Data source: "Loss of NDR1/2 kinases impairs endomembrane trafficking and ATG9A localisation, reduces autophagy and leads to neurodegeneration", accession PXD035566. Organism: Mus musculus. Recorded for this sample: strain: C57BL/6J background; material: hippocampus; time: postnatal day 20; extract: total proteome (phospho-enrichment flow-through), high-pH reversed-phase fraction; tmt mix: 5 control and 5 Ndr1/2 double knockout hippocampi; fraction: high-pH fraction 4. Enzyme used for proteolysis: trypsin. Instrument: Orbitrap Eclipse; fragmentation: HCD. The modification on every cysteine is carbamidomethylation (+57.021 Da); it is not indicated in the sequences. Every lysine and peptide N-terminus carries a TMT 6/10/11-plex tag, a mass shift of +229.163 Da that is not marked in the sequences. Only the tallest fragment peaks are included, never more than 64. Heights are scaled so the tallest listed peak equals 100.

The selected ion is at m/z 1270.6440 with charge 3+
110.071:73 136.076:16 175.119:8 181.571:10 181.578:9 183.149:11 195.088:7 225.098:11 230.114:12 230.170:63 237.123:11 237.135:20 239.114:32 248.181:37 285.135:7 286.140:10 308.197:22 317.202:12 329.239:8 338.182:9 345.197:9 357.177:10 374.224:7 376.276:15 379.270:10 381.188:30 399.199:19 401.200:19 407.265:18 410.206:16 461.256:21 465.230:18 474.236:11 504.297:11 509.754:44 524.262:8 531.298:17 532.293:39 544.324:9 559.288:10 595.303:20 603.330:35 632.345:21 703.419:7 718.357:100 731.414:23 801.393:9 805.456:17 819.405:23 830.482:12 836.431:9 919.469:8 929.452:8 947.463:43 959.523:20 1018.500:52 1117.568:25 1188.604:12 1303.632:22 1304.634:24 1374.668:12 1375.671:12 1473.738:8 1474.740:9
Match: SGSAADTQAVADAVTYQLGFHSIELNEPPLVHTAA
Confidence: probable, 90%
Modifications: only the fixed ones
Formula: C165[13C]4H262N43[15N]O56
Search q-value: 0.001
Protein: Proteasome subunit beta type-6 (Psmb6, Q60692)
Residues: 79-113
Protein's organism: Mus musculus
Observed mass: 3808.910 Da
Specificity: one end was not made by the enzyme
Order taken from the database: T15-E27, P28-V31, H32-A35
Peak identities:
110.071 73 imm(H)
136.076 16 imm(Y)
175.119 8 ?
181.571 10 ?
181.578 9 ?
183.149 11 ?
195.088 7 ?
225.098 11 int HS
230.114 12 int TQ
230.170 63 tag ion
237.123 11 ?
237.135 20 int VH
239.114 32 int HT
248.181 37 ?
285.135 7 int FH
286.140 10 int VAD
308.197 22 int PPL
317.202 12 b1
329.239 8 ?
338.182 9 int HSI
345.197 9 ?
357.177 10 int ELN
374.224 7 b2
376.276 15 ?
379.270 10 ?
381.188 30 y4-H2O
399.199 19 y4
401.200 19 ?
407.265 18 int PPLV
410.206 16 ?
461.256 21 b3
465.230 18 ?
474.236 11 ?
504.297 11 a4
509.754 44 ?
524.262 8 ?
531.298 17 ?
532.293 39 b4
544.324 9 int PPLVH
559.288 10 ?
595.303 20 ?
603.330 35 b5
632.345 21 ?
703.419 7 ?
718.357 100 b6
731.414 23 ?
801.393 9 b7-H2O
805.456 17 y8
819.405 23 b7
830.482 12 ?
836.431 9 ?
919.469 8 a8
929.452 8 b8-H2O
947.463 43 b8
959.523 20 ?
1018.500 52 b9
1117.568 25 b10
1188.604 12 b11
1303.632 22 b12
1304.634 24 b12 iso1
1374.668 12 b13
1375.671 12 b13 iso1
1473.738 8 b14
1474.740 9 b14 iso1